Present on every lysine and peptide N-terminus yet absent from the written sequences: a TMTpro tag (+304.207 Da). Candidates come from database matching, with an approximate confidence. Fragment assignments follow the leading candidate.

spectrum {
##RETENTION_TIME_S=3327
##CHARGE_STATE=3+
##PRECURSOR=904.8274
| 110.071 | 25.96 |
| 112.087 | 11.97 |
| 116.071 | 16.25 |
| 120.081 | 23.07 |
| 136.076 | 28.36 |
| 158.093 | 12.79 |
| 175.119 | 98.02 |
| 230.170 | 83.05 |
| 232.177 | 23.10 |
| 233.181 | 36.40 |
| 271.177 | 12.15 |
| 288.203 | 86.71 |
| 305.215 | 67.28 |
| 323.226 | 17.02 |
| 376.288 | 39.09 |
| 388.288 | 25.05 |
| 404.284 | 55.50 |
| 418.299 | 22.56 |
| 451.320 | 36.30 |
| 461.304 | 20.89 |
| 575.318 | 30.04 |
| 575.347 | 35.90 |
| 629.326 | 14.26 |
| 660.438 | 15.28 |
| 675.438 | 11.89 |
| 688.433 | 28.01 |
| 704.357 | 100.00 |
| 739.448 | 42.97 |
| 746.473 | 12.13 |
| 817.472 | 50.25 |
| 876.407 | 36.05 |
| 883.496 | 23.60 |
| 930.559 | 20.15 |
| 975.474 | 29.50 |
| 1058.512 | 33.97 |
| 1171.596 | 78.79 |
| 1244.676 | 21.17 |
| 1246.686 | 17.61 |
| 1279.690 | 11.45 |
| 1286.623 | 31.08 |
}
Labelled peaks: [(175.119, "y1"), (288.203, "y2"), (575.318, "y5"), (704.357, "y6"), (876.407, "y8"), (975.474, "y9"), (404.284, "b1"), (461.304, "b2"), (575.347, "b3"), (688.433, "b4"), (817.472, "b5"), (930.559, "b6"), (739.448, "b8++"), (158.093, "y1-NH3"), (271.177, "y2-NH3"), (1058.512, "y10-CH4SO"), (1171.596, "y11-CH4SO"), (1286.623, "y12-CH4SO"), (376.288, "a1"), (660.438, "a4"), (883.496, "precursor-CH4SO+++"), (675.438, "internal EIK"), (112.087, "imm R-NH3"), (305.215, "intact tag")]
Candidates:
  VGNIEIKDLM(ox)VGDEASELR	almost certain, 99%
Modified residues: oxidation on M10; Chemical formula: C104[13C]14H200N26[15N]4O39S; Calculated monoisotopic mass: 2711.4661 Da; Error: -2.1 ppm; Bonds covered: 13 of 18; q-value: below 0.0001; Protein: Actin-related protein 2 (ACTR2, P61160); Species: Homo sapiens

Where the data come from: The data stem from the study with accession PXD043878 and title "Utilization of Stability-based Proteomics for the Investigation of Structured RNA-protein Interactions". The specimen is from Homo sapiens. Experimental condition: strain: LNCaP; material: nuclear lysate. The proteins had been digested by trypsin. Tandem mass spectra were obtained on Orbitrap Exploris 480 by means of HCD fragmentation.